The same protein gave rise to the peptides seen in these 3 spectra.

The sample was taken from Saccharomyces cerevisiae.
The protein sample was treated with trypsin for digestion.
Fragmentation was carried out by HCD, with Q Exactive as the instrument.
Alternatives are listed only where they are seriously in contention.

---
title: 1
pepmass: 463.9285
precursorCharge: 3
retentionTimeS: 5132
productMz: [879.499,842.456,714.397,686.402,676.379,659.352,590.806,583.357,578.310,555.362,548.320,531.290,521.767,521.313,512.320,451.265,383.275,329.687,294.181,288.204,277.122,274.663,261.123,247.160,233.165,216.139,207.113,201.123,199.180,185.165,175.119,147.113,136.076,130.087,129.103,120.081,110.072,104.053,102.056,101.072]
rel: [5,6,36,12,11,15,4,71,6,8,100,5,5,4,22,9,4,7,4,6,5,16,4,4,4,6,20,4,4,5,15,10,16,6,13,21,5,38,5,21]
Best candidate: RLIEAMQPYLR (confident)
Marked peaks:
101.072  Q immonium
102.056  E immonium
104.053  M immonium
136.076  Y immonium
175.119  y1
261.123  int(PY)
274.663  y4^2
288.204  y2
383.275  b3
451.265  y3
512.320  b4
531.290  y4-NH3
548.320  y4
555.362  a5
583.357  b5
659.352  y5-NH3
676.379  y5
686.402  a6
714.397  b6
842.456  b7

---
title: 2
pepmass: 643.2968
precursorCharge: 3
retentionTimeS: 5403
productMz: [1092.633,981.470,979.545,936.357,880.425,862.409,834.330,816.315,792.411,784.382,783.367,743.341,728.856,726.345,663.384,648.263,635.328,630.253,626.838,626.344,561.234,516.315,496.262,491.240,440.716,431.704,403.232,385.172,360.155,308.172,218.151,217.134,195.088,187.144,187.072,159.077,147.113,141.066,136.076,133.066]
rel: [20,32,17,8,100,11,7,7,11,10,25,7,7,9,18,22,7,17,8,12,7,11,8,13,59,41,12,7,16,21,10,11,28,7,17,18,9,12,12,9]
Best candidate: GEPFDSNSITPGTEFMAK (confident)
Marked peaks:
147.113  y1
159.077  a2
187.072  b2
218.151  y2
360.155  int(PFD)
385.172  int(PGTE)
440.716  y8^2
491.240  y9^2
496.262  y4
561.234  int(PFDSN)
648.263  int(PFDSNS)
726.345  y6
783.367  y7
816.315  b8-H2O
834.330  b8
862.409  y8-H2O
880.425  y8
981.470  y9

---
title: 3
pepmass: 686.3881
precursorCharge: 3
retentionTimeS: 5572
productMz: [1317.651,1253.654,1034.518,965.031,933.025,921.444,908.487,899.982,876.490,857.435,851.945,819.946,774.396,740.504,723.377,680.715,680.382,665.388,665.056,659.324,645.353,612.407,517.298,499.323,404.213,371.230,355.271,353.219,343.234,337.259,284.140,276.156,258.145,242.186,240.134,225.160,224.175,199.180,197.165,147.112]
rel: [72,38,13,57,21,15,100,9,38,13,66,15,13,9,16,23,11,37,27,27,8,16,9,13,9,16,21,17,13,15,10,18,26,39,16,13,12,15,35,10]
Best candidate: KLIGSIKPWLM[Oxidation]EQLQEK (confident)
Marked peaks:
147.112  y1
224.175  b2-H2O
225.160  b2-NH3
242.186  b2
258.145  y2-H2O
276.156  y2
284.140  int(PW)
337.259  b3-H2O
355.271  b3
371.230  int(LIGS)
404.213  y3
499.323  b5
517.298  y4
612.407  b6
645.353  y5
659.324  y10^2
665.056  p-CH4SO^3
665.388  p-CH4SO^3 iso1
680.382  p-H2O^3
680.715  p-NH3^3
723.377  y11^2
740.504  b7
774.396  y6
819.946  y14-CH4SO^2
851.945  y14^2
857.435  y7-CH4SO
876.490  y15-CH4SO^2
899.982  y15-NH3^2
908.487  y15^2
933.025  y16-CH4SO^2
965.031  y16^2
1034.518  y8
1253.654  y10-CH4SO
1317.651  y10

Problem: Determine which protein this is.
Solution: 5'-3' exoribonuclease 1 (XRN1, P22147).